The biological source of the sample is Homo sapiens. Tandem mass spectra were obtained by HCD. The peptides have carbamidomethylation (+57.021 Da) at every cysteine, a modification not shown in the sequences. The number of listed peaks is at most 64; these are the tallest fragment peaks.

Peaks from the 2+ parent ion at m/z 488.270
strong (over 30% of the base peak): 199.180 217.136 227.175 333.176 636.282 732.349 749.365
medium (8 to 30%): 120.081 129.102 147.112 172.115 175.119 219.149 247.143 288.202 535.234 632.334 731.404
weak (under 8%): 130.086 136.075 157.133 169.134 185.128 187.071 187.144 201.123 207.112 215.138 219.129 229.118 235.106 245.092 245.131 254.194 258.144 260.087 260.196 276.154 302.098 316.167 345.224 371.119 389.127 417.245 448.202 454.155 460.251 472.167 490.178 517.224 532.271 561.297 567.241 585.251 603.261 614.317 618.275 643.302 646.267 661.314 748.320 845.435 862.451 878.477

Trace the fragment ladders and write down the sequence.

The 2+ precursor ion, m/z 488.270, has neutral mass 974.525 Da.

y fragments, read from the C-terminus, starting with one water and one proton (19.018):
y1 147.112: +128.094 = K
y2 276.154: +129.042 = E
y3 333.176: +57.022 = G
y4 448.202: +115.026 = D
y5 535.234: +87.032 = S
y6 636.282: +101.048 = T
y7 749.365: +113.083 = L/I
y8 862.451: +113.086 = L/I
Spacing between the final y ion and MH+: 113.08 = L/I

The matching sequence is LLLTSDGEK, which has a calculated mass of 974.528 Da. The steps do not tell L from I, so the letters chosen there are not shown by the ladders.

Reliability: very high
Matched peaks: 199.180 a2, 749.365 y7, 636.282 y6, 227.175 b2, 333.176 y3, 535.234 y5, 129.102 y1-18, 147.112 y1, 448.202 y4, 862.451 y8, 130.086 y1-17, 215.138 int(LT), 187.144 int(LT-28), 258.144 y2-18, 618.275 y6-18, 276.154 y2, 187.071 int(GE), 517.224 y5-18, 389.127 int(SDGE), 260.087 int(SDG), 302.098 int(DGE)